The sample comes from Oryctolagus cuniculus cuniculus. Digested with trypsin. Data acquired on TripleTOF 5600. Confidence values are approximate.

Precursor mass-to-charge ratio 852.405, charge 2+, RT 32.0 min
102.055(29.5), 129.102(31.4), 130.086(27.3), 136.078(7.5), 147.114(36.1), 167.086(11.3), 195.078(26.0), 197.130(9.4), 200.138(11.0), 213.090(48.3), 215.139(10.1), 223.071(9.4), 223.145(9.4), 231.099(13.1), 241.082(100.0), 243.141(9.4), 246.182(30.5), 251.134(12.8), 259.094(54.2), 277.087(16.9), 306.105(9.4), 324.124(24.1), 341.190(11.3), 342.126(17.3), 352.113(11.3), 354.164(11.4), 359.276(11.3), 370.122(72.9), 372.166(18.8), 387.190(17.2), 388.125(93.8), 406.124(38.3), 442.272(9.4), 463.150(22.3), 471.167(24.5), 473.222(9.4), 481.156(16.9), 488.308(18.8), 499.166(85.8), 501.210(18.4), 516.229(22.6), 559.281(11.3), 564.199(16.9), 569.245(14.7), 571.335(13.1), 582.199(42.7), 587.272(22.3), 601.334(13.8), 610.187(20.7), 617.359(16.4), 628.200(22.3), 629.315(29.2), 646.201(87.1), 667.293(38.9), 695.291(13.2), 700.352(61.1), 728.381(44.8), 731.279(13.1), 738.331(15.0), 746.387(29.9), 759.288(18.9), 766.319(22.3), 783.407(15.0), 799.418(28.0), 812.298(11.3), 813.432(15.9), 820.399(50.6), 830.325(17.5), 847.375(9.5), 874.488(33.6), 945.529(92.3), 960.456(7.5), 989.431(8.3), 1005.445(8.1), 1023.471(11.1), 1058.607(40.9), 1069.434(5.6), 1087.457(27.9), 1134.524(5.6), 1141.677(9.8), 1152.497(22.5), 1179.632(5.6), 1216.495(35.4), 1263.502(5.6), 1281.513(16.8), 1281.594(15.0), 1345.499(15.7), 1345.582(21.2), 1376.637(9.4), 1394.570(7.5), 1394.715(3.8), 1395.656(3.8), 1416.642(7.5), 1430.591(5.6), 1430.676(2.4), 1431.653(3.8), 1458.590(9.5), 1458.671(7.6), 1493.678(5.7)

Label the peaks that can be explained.
y1 = 147.114, y2 = 246.182, y4 = 488.308, y5 = 617.359, y6 = 746.387, y7 = 874.488, y8 = 945.529, y9 = 1058.607, b2 = 241.082, b3 = 370.122, b4 = 499.166, b5 = 646.201, b6 = 759.288, b7 = 830.325, b9 = 1087.457, b10 = 1216.495, y1-H2O = 129.102, y1-NH3 = 130.086, y6-H2O = 728.381, b2-H2O = 223.071, b3-H2O = 352.113, b4-H2O = 481.156, b5-H2O = 628.200, b6-CH4SO = 695.291, b9-H2O = 1069.434, a2 = 213.090, a3 = 342.126, internal-AK = 200.138, internal-EE-CO = 231.099, internal-EE = 259.094, internal-EM(+15.99) = 277.087, internal-KEE = 387.190, internal-KEEE = 516.229, immonium E = 102.055

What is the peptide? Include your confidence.
1. (-17.03)-QEEEM(+15.99)IAKEEELVK [99%]